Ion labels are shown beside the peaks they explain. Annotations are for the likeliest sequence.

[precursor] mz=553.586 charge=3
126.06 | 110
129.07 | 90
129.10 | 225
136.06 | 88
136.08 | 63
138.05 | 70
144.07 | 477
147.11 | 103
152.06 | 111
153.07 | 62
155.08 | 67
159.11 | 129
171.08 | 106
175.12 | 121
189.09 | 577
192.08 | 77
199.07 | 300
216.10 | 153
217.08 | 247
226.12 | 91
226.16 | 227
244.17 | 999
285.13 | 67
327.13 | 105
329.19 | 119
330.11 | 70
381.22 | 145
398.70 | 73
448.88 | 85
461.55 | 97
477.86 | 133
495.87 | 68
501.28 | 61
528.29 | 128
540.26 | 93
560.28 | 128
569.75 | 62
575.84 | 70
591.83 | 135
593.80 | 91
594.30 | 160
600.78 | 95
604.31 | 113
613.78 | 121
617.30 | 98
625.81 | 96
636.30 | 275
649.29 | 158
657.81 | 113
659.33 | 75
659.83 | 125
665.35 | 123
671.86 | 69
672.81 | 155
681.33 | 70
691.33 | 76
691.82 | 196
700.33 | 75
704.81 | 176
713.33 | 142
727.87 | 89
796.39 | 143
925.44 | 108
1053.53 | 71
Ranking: none found

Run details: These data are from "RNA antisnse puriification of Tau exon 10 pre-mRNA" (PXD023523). organism=Homo sapiens. Sample details: strain: SH-SY5Y; material: cells; genotype: stably expressing Tau minigene; treatment: Tau minigene pre-mRNA probe pull-down; extract: RNA antisense purification after UV crosslinking. The peptides result from digestion with trypsin. Instrument = Q Exactive HF; fragmentation = HCD.